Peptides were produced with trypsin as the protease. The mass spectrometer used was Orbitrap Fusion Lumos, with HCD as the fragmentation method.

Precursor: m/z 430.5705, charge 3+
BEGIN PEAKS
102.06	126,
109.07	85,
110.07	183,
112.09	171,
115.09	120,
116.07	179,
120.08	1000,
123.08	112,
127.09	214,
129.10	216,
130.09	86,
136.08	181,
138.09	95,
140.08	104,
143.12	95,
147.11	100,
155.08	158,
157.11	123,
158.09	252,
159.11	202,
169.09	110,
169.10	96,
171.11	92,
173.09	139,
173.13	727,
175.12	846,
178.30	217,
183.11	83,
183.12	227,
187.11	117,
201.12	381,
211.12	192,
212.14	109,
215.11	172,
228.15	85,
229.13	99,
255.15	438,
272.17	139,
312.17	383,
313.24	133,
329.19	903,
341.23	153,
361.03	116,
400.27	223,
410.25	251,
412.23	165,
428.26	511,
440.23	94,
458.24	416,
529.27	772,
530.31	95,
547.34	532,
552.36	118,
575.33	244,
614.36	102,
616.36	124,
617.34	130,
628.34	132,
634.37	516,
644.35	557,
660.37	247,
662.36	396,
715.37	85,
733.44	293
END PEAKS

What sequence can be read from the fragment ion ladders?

The 3+ precursor ion, m/z 430.5705, has neutral mass 1288.690 Da.

The y series goes from the C-terminus, and its starting value is water plus a proton (19.018):
y1 175.12: +156.10 = R
y2 272.17: +97.05 = P
y3 329.19: +57.02 = G
y4 458.24: +129.05 = E
y5 529.27: +71.03 = A
y6 628.34: +99.07 = V
y7 715.37: +87.03 = S
Mass difference, last y ion to MH+: 574.33 = residues left unassigned

b series from the N-terminal end, starting value H+ (1.007):
b2 228.15: +227.14 = possibly A + R, or L/I + N, or Q + V (order not shown)
b3 341.23: +113.08 = L/I
b4 428.26: +87.03 = S
b5 575.33: +147.07 = F
b6 662.36: +87.03 = S

So far the sequence reads [227.14]LSFSVAEGPR, with masses in place of the unread parts. L = Leu or Ile.

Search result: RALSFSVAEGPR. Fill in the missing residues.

227.14: RA, 227.138 by calculation
Calculated mass 1288.689 Da; observed 1288.690 Da.

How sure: near certain
Fragment annotation: immonium E (102.06); immonium R-NH3 (112.09); immonium F (120.08); GP-CO internal (127.09); VA-CO internal (143.12); GP internal (155.08); y1-H2O (157.11); y1-NH3 (158.09); SV-CO internal (159.11); SV-H2O internal (169.10); VA internal (171.11); LS-CO internal (173.13); y1 (175.12); LS-H2O internal (183.11); SV internal (187.11); LS internal (201.12); b2-NH3 (211.12); b2 (228.15); y2-NH3 (255.15); y2 (272.17); y3-NH3 (312.17); a3 (313.24); y3 (329.19); b3 (341.23); a4 (400.27); b4-H2O (410.25); b4 (428.26); y4-H2O (440.23); y4 (458.24); y5 (529.27); a5 (547.34); b5 (575.33); y6 (628.34); a6 (634.37); b6-H2O (644.35); b6 (662.36); y7 (715.37)